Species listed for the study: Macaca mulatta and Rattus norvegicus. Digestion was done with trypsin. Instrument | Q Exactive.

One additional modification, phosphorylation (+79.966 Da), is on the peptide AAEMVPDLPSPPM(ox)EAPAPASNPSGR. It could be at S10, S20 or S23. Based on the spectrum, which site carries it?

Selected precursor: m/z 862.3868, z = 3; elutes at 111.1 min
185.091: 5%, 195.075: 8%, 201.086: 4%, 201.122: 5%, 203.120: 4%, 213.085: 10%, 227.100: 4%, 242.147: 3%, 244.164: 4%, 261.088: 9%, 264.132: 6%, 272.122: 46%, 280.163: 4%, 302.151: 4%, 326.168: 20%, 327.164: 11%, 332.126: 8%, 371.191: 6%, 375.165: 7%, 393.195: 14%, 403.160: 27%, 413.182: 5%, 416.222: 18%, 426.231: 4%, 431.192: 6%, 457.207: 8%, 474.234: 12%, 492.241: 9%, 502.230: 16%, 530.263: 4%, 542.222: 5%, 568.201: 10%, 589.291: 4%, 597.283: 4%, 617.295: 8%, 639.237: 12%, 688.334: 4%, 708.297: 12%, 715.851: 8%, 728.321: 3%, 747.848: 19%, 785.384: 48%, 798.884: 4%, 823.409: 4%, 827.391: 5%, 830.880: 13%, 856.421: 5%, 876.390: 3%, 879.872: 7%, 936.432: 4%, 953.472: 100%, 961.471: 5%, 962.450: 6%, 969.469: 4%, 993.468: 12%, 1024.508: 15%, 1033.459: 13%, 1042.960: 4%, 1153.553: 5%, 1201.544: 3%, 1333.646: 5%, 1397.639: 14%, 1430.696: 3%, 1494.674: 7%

The modification lies on S10, hence AAEMVPDLPS(ph)PPM(ox)EAPAPASNPSGR. S10, not S20, is consistent with y15++ at 747.848, y8 at 785.384 and y10 at 953.472. A fit to y15++ at 747.848, y8 at 785.384 and y10 at 953.472 is obtained with S10 and not with S23.

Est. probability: 99%
Fragment annotation: 953.472 y10, 785.384 y8, 272.122 b3, 403.160 b4, 326.168 internal-PDL, 747.848 y15++, 416.222 y4, 502.230 b5, 1024.508 y11, 393.195 y8++, 1397.639 y14, 830.880 y17-H3PO4++, 474.234 a5, 993.468 b10-H3PO4, 327.164 internal-APAS, 213.085 internal-PD, 261.088 internal-EM, 715.851 y15-CH4SO++, 457.207 internal-EMVP, 332.126 internal-AEM, 617.295 y6, 879.872 y17++, 375.165 a4, 431.192 internal-AEMV, 1153.553 y12, 856.421 y9, 185.091 internal-PS, 827.391 b8, 1333.646 y14-CH4SO, 542.222 internal-PPM(ox)EA, 530.263 y5, 201.086 internal-AE, 688.334 y7, 1430.696 y15-CH4SO